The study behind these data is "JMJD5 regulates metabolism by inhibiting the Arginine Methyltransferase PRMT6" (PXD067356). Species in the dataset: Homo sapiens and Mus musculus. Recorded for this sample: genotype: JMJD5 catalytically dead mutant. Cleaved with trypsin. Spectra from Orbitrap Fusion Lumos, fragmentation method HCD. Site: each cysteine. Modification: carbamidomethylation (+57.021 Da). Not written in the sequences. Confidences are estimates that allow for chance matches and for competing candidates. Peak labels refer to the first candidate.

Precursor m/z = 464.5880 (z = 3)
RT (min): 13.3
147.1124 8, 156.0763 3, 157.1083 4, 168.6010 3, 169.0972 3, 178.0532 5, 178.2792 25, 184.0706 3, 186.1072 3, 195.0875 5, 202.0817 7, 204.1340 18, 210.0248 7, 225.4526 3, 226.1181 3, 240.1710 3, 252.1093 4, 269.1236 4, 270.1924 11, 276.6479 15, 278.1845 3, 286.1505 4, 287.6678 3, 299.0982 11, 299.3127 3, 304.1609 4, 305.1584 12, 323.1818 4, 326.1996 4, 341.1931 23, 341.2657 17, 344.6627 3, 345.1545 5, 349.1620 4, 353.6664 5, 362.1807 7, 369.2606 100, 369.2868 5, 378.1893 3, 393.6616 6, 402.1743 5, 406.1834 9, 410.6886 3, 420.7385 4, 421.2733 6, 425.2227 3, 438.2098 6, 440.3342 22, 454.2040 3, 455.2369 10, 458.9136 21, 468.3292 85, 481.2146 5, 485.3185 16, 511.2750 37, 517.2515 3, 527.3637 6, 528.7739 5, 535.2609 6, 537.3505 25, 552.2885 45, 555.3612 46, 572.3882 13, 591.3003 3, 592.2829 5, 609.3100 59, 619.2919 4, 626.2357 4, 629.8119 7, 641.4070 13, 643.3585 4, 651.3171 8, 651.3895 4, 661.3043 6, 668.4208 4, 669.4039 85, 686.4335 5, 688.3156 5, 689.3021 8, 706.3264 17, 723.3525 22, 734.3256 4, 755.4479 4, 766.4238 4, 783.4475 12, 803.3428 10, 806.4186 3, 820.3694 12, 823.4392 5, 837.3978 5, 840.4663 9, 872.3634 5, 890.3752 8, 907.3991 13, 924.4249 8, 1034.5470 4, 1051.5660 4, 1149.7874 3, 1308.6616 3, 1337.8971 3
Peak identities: 147.11 -> y1+ | 204.13 -> y2+ | 341.19 -> y3+ | 455.24 -> y4+ | 552.29 -> y5+ | 276.65 -> y5++ | 609.31 -> y6+ | 305.16 -> y6++ | 723.35 -> y7+ | 362.18 -> y7++ | 837.40 -> y8+ | 924.42 -> y9+ | 270.19 -> b2+ | 369.26 -> b3+ | 468.33 -> b4+ | 555.36 -> b5+ | 278.18 -> b5++ | 669.40 -> b6+ | 783.45 -> b7+ | 840.47 -> b8+ | 420.74 -> b8++ | 1051.57 -> b10+ | 323.18 -> y3-H2O+ | 438.21 -> y4-NH3+ | 535.26 -> y5-NH3+ | 592.28 -> y6-NH3+ | 706.33 -> y7-NH3+ | 353.67 -> y7-NH3++ | 820.37 -> y8-NH3+ | 410.69 -> y8-NH3++ | 907.40 -> y9-NH3+ | 454.20 -> y9-NH3++ | 537.35 -> b5-H2O+ | 651.39 -> b6-H2O+ | 326.20 -> b6-H2O++ | 766.42 -> b7-NH3+ | 823.44 -> b8-NH3+ | 1034.55 -> b10-NH3+ | 341.27 -> a3+ | 440.33 -> a4+ | 527.36 -> a5+ | 641.41 -> a6+ | 755.45 -> a7+ | 458.91 -> precursor-NH3+++ | 184.07 -> internal SN-H2O | 195.09 -> internal HG | 202.08 -> internal SN | 252.11 -> internal NH | 269.12 -> internal NGP | 349.16 -> internal PNH | 406.18 -> internal GPNH
Best match: RLVVSNNGPNHGK
Confidence: confident
Mass error: -0.6 ppm; Intensity explained: 73%; Bond coverage: 11 of 12; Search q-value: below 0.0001; Source protein: ERI1 exoribonuclease 2 (ERI2, A8K979); Residues: 605-617; Organism: Homo sapiens; Residues whose order the peaks leave open: R1-L2